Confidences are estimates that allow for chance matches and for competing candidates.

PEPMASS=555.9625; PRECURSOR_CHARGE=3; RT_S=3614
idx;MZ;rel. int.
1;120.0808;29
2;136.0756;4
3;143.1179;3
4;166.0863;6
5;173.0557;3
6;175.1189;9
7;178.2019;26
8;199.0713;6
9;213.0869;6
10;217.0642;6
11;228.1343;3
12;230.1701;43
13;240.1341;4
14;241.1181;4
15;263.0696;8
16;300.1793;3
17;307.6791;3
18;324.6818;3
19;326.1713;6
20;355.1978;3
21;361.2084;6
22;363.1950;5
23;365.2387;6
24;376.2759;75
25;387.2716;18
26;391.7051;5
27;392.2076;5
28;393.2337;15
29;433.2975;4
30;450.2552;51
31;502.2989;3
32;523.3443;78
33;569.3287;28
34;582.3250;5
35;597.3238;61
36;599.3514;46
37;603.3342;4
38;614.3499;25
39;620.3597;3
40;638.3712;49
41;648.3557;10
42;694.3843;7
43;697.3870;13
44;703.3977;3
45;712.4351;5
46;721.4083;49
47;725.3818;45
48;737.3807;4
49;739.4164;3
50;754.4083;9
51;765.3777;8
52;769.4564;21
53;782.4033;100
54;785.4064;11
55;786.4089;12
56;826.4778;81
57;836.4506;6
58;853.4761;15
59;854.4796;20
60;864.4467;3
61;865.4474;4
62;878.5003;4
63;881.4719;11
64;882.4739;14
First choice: (+229.16)-YGFQGVM(+15.99)DFK(+229.16) (very strong)
Formula: C72[13C]8H118N14[15N]2O20S | Monoisotopic mass: 1664.8638 Da | Mass error: +1.1 ppm | Intensity explained: 63% | Backbone bonds with an ion: 9 of 9 | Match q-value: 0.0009 | From protein: Phytanoyl-CoA dioxygenase, peroxisomal (Phyh, O35386) | Position in protein: 312-321 | Measured neutral mass: 1664.866 Da | Residues the ladder does not order: none
Marked peaks:
- Imm-F, 120.08
- Imm-Y, 136.08
- intact tag, 230.17
- internal M(+15.99)D, 263.07
- a1, 365.24
- y1, 376.28
- b1, 393.23
- b2, 450.26
- y2, 523.34
- a3, 569.33
- b3, 597.32
- y3-18, 620.36
- y3, 638.37
- a4, 697.39
- y4-64, 721.41
- b4, 725.38
- a5, 754.41
- b5-17, 765.38
- b5, 782.40
- y4, 785.41
- a6, 853.48
- b6-17, 864.45
- b6, 881.47

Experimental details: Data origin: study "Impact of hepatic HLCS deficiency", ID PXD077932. The origin of the sample is Mus musculus. Sample details: run type: fraction series; material: liver; genotype: Hlcs floxed; time: 24 h fasted; tmt mix: eGFP-injected control and iCre-injected Hlcs liver knockout; fraction: 8. The sample was digested using trypsin. MS2 spectra: HCD, acquired on Orbitrap Fusion Lumos.